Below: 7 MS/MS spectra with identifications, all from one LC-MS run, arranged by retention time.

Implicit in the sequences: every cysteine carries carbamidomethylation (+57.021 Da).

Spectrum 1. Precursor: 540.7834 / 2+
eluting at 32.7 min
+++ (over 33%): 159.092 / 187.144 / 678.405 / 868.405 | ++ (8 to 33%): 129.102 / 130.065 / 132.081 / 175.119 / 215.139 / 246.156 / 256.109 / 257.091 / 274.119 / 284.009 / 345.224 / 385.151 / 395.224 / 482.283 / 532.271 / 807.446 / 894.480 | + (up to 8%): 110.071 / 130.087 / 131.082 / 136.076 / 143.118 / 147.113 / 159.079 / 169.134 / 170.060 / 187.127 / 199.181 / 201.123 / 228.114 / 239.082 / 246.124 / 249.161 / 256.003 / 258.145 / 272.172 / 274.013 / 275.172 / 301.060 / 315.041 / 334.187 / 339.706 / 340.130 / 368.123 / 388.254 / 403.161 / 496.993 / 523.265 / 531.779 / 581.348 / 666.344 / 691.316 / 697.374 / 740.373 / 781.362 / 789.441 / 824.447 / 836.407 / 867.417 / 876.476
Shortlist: {"WSQ(deam)PVHVAR": "confident"}
Error: +0.9 ppm
Bond coverage: 8 of 8
Source protein: Protein 4.2 (EPB42, P16452)
Residues whose order the peaks leave open: none
Assigned peaks:
110.07	immonium H
159.09	immonium W
175.12	y(1)
246.12	a(2)
246.16	y(2)
256.11	b(2)-H2O
274.12	b(2)
334.19	internal PVH
339.71	y(6)++
345.22	y(3)
385.15	b(3)-H2O
403.16	b(3)
482.28	y(4)
531.78	parent-H2O++
532.27	parent-NH3++
581.35	y(5)
678.41	y(6)
807.45	y(7)
876.48	y(8)-H2O
894.48	y(8)

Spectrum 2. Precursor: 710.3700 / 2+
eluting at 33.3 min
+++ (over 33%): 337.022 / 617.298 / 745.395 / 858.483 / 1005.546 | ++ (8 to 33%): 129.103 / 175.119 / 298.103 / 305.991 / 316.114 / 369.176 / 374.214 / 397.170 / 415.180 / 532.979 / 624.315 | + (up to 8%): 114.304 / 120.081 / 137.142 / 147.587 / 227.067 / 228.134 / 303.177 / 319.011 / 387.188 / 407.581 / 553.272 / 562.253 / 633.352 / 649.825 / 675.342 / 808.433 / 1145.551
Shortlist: {"EDAVFLKNEAQR": "fairly confident"}
Error: +7.1 ppm
Bond coverage: 8 of 11
Source protein: Protein 4.2 (EPB42, P16452)
Residues whose order the peaks leave open: E1-A3, N8-E9
Assigned peaks:
120.08	immonium F
175.12	y(1)
227.07	b(2)-H2O
298.10	b(3)-H2O
303.18	y(2)
316.11	b(3)
374.21	y(3)
387.19	a(4)
397.17	b(4)-H2O
415.18	b(4)
562.25	b(5)
617.30	y(5)
745.40	y(6)
858.48	y(7)
1005.55	y(8)

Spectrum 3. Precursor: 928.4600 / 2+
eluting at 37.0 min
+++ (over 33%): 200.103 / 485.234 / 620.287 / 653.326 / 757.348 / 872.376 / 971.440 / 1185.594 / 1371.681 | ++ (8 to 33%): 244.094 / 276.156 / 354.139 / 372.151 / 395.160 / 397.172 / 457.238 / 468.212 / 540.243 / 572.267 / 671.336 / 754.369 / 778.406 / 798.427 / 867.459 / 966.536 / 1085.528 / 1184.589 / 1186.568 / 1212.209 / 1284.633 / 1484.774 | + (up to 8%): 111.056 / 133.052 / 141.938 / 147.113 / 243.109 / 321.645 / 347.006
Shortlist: {"GDAQISVTLVN(deam)HSEQEK": "confident"}
Error: +5.1 ppm
Bond coverage: 11 of 16
Source protein: Protein 4.2 (EPB42, P16452)
Residues whose order the peaks leave open: G1-A3, T8-L9, S13-Q15
Assigned peaks:
147.11	y(1)
200.10	internal AQ
244.09	b(3)
276.16	y(2)
354.14	b(4)-H2O
372.15	b(4)
457.24	a(5)
468.21	b(5)-NH3
485.23	b(5)
572.27	b(6)
620.29	y(5)
653.33	b(7)-H2O
671.34	b(7)
754.37	b(8)-H2O
757.35	y(6)
867.46	b(9)-H2O
872.38	y(7)
966.54	b(10)-H2O
971.44	y(8)
1284.63	y(11)
1371.68	y(12)
1484.77	y(13)

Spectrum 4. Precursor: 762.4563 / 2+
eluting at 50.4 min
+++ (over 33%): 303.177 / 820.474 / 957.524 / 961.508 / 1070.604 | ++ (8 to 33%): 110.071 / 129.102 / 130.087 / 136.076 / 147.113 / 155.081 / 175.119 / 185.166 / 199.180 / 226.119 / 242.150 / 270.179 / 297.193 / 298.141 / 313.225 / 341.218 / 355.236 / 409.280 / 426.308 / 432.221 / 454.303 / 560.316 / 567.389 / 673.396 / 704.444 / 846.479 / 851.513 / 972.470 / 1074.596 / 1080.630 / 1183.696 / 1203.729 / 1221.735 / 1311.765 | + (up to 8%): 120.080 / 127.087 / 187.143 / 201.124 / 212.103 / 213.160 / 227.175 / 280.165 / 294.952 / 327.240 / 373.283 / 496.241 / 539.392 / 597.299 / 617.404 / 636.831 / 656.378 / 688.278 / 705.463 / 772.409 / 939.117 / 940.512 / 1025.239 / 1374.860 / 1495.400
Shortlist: {"VLGALLHFLKEQR": "confident"}
Error: -0.2 ppm
Bond coverage: 11 of 12
Source protein: Protein 4.2 (EPB42, P16452)
Residues whose order the peaks leave open: V1-L2
Assigned peaks:
110.07	immonium H
120.08	immonium F
175.12	y(1)
185.17	a(2)
199.18	internal LL-CO
213.16	b(2)
227.18	internal LL
242.15	internal LGA
270.18	b(3)
303.18	y(2)
313.23	a(4)
341.22	b(4)
355.24	internal LGAL
426.31	a(5)
432.22	y(3)
454.30	b(5)
539.39	a(6)
560.32	y(4)
567.39	b(6)
656.38	y(11)++
673.40	y(5)
704.44	b(7)
820.47	y(6)
851.51	b(8)
940.51	y(7)-NH3
957.52	y(7)
1070.60	y(8)
1183.70	y(9)
1203.73	b(11)-H2O
1221.74	b(11)
1311.77	y(11)

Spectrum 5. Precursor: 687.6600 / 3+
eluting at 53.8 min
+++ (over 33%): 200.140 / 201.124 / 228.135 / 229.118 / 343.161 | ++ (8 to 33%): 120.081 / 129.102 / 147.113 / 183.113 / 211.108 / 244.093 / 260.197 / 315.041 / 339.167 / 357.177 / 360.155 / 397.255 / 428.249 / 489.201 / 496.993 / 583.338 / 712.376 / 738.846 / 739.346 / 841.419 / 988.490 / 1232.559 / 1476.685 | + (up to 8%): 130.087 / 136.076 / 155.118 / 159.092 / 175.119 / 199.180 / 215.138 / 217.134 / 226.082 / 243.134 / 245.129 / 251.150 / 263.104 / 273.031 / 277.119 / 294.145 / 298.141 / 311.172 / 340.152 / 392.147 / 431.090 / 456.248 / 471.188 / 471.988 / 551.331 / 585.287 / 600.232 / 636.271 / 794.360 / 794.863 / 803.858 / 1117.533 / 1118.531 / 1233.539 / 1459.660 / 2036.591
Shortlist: {"VENIEPFDEFEEWHLK": "confident"}
Error: +2.6 ppm
Bond coverage: 13 of 15
Source protein: tRNA wybutosine-synthesizing protein 4 (LCMT2, O60294)
Residues whose order the peaks leave open: V1-E2, P6-F7
Assigned peaks:
120.08	immonium F
129.10	y(1)-H2O
130.09	y(1)-NH3
147.11	y(1)
159.09	immonium W
200.14	internal NI-CO
201.12	a(2)
211.11	b(2)-H2O
215.14	internal IE-CO
217.13	internal PF-CO
226.08	internal EN-H2O
228.14	internal NI
229.12	b(2)
243.13	internal IE
244.09	internal EN
245.13	internal PF
251.15	internal HL
260.20	y(2)
263.10	internal FD
277.12	internal EF
339.17	internal ENI-H2O
343.16	b(3)
357.18	internal ENI
360.16	internal PFD
392.15	internal FDE
397.26	y(3)
428.25	a(4)
456.25	b(4)
489.20	internal EPFD
583.34	y(4)
585.29	b(5)
636.27	internal PFDEF
712.38	y(5)
738.85	y(11)++
739.35	y(11)++ isotope
794.36	y(12)-H2O++
794.86	y(12)-H2O++ isotope
841.42	y(6)
988.49	y(7)
1117.53	y(8)
1118.53	y(8) isotope
1232.56	y(9)
1459.66	y(11)-NH3
1476.69	y(11)

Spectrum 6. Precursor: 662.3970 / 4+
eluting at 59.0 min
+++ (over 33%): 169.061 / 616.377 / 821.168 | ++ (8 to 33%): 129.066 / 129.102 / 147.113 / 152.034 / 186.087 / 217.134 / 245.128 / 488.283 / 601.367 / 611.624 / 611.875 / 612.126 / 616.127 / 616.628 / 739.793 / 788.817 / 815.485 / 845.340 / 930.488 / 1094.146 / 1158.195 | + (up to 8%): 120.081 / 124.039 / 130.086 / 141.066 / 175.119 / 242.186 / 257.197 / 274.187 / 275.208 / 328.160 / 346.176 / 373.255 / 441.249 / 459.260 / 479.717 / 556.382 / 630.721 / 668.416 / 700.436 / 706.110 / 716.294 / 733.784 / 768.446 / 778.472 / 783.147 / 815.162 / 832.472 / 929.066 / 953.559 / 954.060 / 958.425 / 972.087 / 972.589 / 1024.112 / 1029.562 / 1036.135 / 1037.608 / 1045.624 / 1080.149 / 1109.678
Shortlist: {"GQPFTIILYFRAPVRAFLPALKK": "fairly confident"}
Error: +0.6 ppm
Bond coverage: 9 of 22
Source protein: Protein 4.2 (EPB42, P16452)
Residues whose order the peaks leave open: G1-Q2, L8-L18, P19-L21
Assigned peaks:
120.08	immonium F
129.10	y(1)-H2O
130.09	y(1)-NH3
147.11	y(1)
169.06	b(2)-NH3
186.09	b(2)
257.20	y(2)-H2O
275.21	y(2)
346.18	internal PFT
459.26	internal PFTI
556.38	y(5)
616.13	y(21)++++
616.38	y(21)++++ isotope
616.63	y(21)++++ 2nd isotope
630.72	y(16)+++
668.42	y(17)+++
706.11	y(18)+++
739.79	y(19)+++
788.82	y(20)+++
821.17	y(21)+++

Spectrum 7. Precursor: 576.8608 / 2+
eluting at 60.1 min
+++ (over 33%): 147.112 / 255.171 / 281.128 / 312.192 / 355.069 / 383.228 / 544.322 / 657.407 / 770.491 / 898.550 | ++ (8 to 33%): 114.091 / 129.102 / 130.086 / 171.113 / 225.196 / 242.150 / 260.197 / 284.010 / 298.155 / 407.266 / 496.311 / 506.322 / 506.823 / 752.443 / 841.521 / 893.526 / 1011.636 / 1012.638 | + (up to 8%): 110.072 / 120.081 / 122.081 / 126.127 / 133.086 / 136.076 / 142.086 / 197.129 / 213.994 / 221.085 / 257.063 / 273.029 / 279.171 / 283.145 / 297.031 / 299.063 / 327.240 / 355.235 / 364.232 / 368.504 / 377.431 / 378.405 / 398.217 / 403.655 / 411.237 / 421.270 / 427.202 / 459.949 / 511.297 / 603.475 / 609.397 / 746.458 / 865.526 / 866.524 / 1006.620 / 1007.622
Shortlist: {"(ac)-VLGALLHFLK": "confident"}
Error: +0.3 ppm
Bond coverage: 9 of 9
Source protein: Protein 4.2 (EPB42, P16452)
Residues whose order the peaks leave open: none
Assigned peaks:
110.07	immonium H
114.09	a(1)
120.08	immonium F
129.10	y(1)-H2O
130.09	y(1)-NH3
142.09	b(1)
147.11	y(1)
171.11	internal LG
242.15	internal LGA
255.17	b(2)
260.20	y(2)
312.19	b(3)
355.24	a(4)
364.23	internal LLH
383.23	b(4)
398.22	internal LHF
407.27	y(3)
421.27	y(7)++
496.31	b(5)
506.32	y(9)++
506.82	y(9)++ isotope
544.32	y(4)
609.40	b(6)
657.41	y(5)
746.46	b(7)
770.49	y(6)
841.52	y(7)
865.53	a(8)
893.53	b(8)
898.55	y(8)
1006.62	b(9)
1007.62	b(9) isotope
1011.64	y(9)
1012.64	y(9) isotope

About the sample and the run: Sampled organism(s): Homo sapiens. Protein digestion was performed with trypsin. The data were collected using HCD fragmentation.